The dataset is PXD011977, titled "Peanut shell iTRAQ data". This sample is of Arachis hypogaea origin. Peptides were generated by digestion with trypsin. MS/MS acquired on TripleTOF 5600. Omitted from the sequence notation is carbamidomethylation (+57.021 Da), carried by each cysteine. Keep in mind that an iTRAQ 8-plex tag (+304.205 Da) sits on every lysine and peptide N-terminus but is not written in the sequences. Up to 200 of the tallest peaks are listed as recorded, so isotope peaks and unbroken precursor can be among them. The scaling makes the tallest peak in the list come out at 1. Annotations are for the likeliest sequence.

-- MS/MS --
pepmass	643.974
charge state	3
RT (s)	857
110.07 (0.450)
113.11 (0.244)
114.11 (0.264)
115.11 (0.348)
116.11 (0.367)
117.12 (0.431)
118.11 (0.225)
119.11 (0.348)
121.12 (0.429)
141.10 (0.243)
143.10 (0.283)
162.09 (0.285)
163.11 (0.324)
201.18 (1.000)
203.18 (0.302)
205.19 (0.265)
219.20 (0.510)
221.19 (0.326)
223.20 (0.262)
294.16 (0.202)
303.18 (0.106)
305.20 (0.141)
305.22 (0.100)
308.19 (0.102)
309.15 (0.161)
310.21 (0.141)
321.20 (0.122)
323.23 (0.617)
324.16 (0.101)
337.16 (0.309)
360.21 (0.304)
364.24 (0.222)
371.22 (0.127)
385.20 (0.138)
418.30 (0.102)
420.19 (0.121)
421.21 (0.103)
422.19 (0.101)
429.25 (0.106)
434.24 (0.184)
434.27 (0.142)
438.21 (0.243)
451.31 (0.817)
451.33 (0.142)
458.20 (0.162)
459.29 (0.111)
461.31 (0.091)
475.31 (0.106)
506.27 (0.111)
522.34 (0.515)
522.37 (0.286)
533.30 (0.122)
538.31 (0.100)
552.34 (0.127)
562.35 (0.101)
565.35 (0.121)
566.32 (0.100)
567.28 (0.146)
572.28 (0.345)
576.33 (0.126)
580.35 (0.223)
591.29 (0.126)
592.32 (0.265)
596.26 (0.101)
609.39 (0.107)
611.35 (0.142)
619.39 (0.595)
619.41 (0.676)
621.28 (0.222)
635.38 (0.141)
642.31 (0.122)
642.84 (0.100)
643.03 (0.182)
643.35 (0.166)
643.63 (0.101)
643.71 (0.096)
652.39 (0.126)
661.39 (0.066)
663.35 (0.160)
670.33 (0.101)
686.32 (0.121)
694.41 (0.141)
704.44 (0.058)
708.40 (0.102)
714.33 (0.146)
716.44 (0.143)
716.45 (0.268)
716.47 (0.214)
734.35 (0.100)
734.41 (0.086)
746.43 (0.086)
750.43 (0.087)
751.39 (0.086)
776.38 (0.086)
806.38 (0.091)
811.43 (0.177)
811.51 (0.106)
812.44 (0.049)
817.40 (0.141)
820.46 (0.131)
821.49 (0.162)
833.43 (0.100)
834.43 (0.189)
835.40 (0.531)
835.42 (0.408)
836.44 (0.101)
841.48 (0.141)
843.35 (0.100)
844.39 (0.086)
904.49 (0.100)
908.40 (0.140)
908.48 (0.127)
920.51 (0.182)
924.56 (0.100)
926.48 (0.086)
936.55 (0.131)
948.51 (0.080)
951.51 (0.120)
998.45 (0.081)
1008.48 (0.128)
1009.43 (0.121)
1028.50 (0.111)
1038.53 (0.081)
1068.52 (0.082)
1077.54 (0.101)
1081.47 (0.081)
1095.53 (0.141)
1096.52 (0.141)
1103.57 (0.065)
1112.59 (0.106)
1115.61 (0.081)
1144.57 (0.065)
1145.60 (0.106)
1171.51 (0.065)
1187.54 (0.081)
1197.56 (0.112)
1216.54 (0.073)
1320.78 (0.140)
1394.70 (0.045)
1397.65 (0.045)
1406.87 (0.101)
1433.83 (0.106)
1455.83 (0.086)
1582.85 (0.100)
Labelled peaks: y5 (621.28) | y6 +I (734.35) | y8 +YT (998.45) | b3 +ESA (592.32) | b4 +A (663.35) | b6 +GD (835.42) | b8 +PY (1095.53) | b6-H2O (817.40) | b8-H2O (1077.54) | reporter (113.11) | reporter (114.11) | reporter (115.11) | reporter (116.11) | reporter (117.12) | reporter (118.11) | reporter (119.11) | reporter (121.12)
Peptide candidates:
- ESAAGDPYTISNMNR [0.90]
Modified residues: only the fixed ones | Chemical formula: C73[13C]7H128N23[15N]O29S | Calculated monoisotopic mass: 1928.9205 Da | Explained intensity: 16% | Bond coverage: 7 of 14 | Neutral mass: 1928.900 Da | Order not shown by the fragments: E1-A3, G5-D6, S11-R15